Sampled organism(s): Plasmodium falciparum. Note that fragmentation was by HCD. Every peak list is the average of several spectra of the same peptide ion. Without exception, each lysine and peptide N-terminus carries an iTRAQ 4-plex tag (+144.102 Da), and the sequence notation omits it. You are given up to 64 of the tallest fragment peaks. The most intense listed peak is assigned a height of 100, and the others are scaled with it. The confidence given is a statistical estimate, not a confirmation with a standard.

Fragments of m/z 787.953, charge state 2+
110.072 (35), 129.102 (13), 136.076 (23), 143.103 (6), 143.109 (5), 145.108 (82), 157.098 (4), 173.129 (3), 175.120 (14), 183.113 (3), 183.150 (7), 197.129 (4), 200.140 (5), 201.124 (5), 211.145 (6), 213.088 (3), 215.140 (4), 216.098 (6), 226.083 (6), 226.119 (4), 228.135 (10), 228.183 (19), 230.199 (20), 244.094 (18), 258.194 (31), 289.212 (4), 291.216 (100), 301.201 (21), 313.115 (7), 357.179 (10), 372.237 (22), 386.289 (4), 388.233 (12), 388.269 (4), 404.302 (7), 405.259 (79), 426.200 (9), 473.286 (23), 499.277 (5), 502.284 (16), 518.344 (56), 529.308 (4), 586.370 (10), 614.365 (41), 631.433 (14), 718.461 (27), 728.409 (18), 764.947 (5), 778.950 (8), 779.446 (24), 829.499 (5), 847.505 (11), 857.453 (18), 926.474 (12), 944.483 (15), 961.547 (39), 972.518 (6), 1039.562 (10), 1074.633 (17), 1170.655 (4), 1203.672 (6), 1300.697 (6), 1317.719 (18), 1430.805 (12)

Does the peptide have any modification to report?
The answer is no.

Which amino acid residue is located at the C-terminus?
Lysine (K)

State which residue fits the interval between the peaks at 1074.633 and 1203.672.
That is a gap of 129.039, so it matches glutamate (E) (residue mass 129.043).

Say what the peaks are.
145.108 → intact tag
173.129 → internal SI-CO
183.113 → internal SI-H2O
200.140 → internal IN-CO
201.124 → internal SI
216.098 → internal NE-CO
226.083 → internal NE-H2O
228.135 → internal IN
230.199 → a1
244.094 → internal NE
258.194 → b1
291.216 → y1
357.179 → internal NEI
372.237 → b2
388.233 → y2-NH3
405.259 → y2
473.286 → a3
518.344 → y3
529.308 → y8-NH3²⁺
586.370 → a4
614.365 → b4
631.433 → y4
718.461 → y5
728.409 → b5
778.950 → prec-H2O²⁺
779.446 → prec-NH3²⁺
829.499 → y6-H2O
847.505 → y6
857.453 → b6
926.474 → b7-H2O
944.483 → b7
961.547 → y7
1039.562 → b8-H2O
1074.633 → y8
1170.655 → b9
1203.672 → y9
1300.697 → y10-NH3
1317.719 → y10

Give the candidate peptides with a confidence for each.
1) INEINESIINK	secure